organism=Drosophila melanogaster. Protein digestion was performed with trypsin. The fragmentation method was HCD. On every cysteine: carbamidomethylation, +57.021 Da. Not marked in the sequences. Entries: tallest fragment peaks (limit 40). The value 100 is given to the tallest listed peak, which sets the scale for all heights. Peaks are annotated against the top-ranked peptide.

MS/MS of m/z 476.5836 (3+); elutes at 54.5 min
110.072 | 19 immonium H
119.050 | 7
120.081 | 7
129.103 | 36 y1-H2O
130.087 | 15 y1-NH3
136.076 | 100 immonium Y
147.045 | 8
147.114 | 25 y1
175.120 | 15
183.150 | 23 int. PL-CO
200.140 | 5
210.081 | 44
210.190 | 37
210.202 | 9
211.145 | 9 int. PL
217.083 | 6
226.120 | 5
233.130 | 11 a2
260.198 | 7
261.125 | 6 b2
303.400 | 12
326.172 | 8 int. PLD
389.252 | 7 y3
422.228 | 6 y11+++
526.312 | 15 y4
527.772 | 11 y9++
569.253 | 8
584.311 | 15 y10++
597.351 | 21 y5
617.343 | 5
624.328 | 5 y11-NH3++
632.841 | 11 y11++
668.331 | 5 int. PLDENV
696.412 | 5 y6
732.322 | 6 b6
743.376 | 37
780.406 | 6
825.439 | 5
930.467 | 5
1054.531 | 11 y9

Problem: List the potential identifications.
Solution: YPLDENVAHNKK - 99%